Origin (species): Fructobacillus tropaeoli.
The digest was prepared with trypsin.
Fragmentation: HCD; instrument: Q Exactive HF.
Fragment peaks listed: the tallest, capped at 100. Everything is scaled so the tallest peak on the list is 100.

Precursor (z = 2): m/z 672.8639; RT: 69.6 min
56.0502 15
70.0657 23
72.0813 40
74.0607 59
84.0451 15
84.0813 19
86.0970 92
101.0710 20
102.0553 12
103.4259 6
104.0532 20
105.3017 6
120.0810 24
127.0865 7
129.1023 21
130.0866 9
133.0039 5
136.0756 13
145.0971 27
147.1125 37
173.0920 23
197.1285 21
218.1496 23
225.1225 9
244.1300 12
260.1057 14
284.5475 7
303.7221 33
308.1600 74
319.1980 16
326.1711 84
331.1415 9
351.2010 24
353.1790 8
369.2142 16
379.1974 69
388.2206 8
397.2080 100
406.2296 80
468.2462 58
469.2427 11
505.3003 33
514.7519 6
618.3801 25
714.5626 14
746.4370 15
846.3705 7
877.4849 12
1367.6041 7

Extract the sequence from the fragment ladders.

The precursor m/z of 672.8639 at charge 2+ translates to a neutral mass of 1343.713 Da.

y ions: C-terminus first, starting mass water plus a proton (19.018):
y1 147.1125: +128.0947 = K
y2 218.1496: +71.0371 = A
y3 319.1980: +101.0484 = T
y4 406.2296: +87.0316 = S
y5 505.3003: +99.0707 = V
y6 618.3801: +113.0798 = L/I
y7 746.4370: +128.0569 = Q
y8 877.4849: +131.0479 = M
What is left from the last y ion to MH+: 467.24 = a gap, left open

b series, N-terminal residue first, counted from a proton (1.007):
b 225.1225: +224.1152 = a gap, left open
b 326.1711: +101.0486 = T
b 397.2080: +71.0369 = A
b 468.2462: +71.0382 = A

Partial sequence: [224.1152]TAAMQLVSTAK. Each L may be isoleucine.

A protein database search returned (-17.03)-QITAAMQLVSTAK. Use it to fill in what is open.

224.1152 Da is (-17.03)-QI, whose residues add up to 224.116.
Whole peptide: calculated 1343.712 Da, measured 1343.713.

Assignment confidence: almost certain
Marked peaks: {"147.11": "y1", "218.15": "y2", "319.20": "y3", "406.23": "y4", "505.30": "y5", "618.38": "y6", "746.44": "y7", "877.48": "y8", "225.12": "b2", "326.17": "b3", "397.21": "b4", "468.25": "b5", "129.10": "y1-H2O", "130.09": "y1-NH3", "388.22": "y4-H2O", "308.16": "b3-H2O", "379.20": "b4-H2O", "84.05": "a1", "197.13": "a2", "369.21": "a4", "145.10": "internal-TA-CO", "173.09": "internal-TA", "244.13": "internal-TAA", "260.11": "internal-MQ", "331.14": "internal-AMQ", "72.08": "immonium V", "74.06": "immonium T", "84.08": "immonium K-NH3", "86.10": "immonium L/I", "101.07": "immonium Q", "104.05": "immonium M"}